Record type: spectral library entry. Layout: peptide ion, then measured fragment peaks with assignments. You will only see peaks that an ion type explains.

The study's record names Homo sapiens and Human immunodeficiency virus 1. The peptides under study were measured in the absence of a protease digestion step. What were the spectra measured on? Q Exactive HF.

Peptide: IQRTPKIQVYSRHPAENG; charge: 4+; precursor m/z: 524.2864
169.097, 5 PA internal
173.056, 6 y2-NH3
190.082, 4 y2
226.155, 2 PK internal
242.150, 3 b2
298.140, 4 PAE internal
412.183, 2 PAEN internal
470.188, 6 y5-NH3
487.215, 4 y5
499.299, 3 b4
724.446, 11 b6
809.534, 2 a7
819.521, 5 b7-H2O
837.530, 6 b7
850.380, 2 y8-NH3
965.594, 5 b8
1064.659, 4 b9
1470.852, 29 b12
1579.919, 20 a13
1590.886, 8 b13-NH3
1607.911, 100 b13
1704.964, 9 b14
1748.006, 37 a15
1776.000, 48 b15
1877.047, 8 a16
1905.045, 61 b16
1964.012, 4 y17-NH3
2019.077, 27 b17
2020.077, 37 b17 isotope
Chance of being right: 99%